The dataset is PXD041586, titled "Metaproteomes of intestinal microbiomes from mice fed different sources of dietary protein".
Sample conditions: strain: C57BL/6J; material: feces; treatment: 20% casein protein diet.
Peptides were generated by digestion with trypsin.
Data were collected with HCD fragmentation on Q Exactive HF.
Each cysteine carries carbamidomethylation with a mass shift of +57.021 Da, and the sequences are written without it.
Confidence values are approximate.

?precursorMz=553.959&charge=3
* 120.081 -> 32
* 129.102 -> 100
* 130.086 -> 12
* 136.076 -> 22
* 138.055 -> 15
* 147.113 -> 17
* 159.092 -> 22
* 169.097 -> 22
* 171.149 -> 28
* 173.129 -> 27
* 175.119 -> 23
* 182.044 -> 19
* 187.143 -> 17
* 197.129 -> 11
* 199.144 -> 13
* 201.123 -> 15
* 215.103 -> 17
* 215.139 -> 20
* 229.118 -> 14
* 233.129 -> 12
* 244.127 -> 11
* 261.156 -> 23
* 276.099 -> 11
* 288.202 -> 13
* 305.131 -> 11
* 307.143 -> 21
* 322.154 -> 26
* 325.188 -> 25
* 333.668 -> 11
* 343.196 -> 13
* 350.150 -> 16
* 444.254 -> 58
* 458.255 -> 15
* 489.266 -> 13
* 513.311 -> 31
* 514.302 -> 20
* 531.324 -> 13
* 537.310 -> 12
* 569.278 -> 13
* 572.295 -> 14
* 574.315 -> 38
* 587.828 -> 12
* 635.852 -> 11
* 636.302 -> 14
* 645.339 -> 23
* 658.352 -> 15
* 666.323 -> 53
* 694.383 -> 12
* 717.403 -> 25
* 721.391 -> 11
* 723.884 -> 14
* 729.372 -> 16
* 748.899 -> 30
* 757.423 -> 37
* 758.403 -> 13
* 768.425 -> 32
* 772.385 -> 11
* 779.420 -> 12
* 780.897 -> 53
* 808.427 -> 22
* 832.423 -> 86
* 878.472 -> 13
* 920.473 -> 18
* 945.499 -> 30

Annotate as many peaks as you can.
147.113 -> y1, 261.156 -> y3, 489.266 -> y5, 636.302 -> y6, 832.423 -> y8, 945.499 -> y9, 537.310 -> y10++, 587.828 -> y11++, 645.339 -> y12++, 780.897 -> y15++, 215.103 -> b2, 129.102 -> y1-H2O, 130.086 -> y1-NH3, 768.425 -> y8-CH4SO, 748.899 -> y15-CH4SO++, 772.385 -> y15-NH3++, 244.127 -> a3

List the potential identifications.
VN(+0.98)GVDTKLPVM(+15.99)LDGGK
Probability correct: 98%

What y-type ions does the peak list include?
y1, y3, y5, y6, y8, y9, y10, y11, y12 and y15.

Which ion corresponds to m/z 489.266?
That's y5 at m/z 489.266, in other words the last 5 residues (LDGGK), charge 1+.

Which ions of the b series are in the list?
b2.